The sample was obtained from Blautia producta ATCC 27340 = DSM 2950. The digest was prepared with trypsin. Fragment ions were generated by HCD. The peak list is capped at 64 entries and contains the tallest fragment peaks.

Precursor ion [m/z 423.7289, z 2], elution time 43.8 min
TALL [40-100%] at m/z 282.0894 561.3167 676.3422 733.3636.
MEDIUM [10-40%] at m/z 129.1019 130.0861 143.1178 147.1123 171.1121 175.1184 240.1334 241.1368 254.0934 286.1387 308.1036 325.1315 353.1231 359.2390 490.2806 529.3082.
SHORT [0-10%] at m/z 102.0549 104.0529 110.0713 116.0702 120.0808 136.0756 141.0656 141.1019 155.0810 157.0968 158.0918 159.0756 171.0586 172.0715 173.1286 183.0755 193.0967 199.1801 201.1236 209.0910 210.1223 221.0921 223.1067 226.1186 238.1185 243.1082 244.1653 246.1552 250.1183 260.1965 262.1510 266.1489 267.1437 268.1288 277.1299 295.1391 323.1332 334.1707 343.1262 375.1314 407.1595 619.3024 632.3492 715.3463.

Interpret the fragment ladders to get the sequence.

The precursor has m/z 423.7289 and charge 2+, which gives a neutral mass of 845.443 Da.

Stepping through the y ions from the C-terminus, beginning from water plus a proton (19.018):
y1 175.1184: +156.1006 = R
y2 246.1552: +71.0368 = A
y3 359.2390: +113.0838 = L/I
y4 490.2806: +131.0416 = M
y5 561.3167: +71.0361 = A
y6 676.3422: +115.0255 = D
y7 733.3636: +57.0214 = G
From the final y ion to the whole peptide (MH+): 113.09 = L/I

Here is the b series, read from the N-terminus and starting from a proton (1.007):
b2 171.1121: +170.1048 = a gap that may be A + V, or G + L/I (this step gives no order)
b3 286.1387: +115.0266 = D

The matched sequence, LGDAMIAR, has a theoretical mass of 845.443 Da. The masses do not tell L from I, so that choice is not read from the ladders.

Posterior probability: 0.99
Fragment ions: y7 733.3636, y5 561.3167, y6 676.3422, y1 175.1184, y4 490.2806, y3 359.2390, b3 286.1387, a2 143.1178, b2 171.1121, y2 246.1552, imm M 104.0529, y7-H2O 715.3463, b3-H2O 268.1288, int. GDAM 375.1314, y1-NH3 158.0918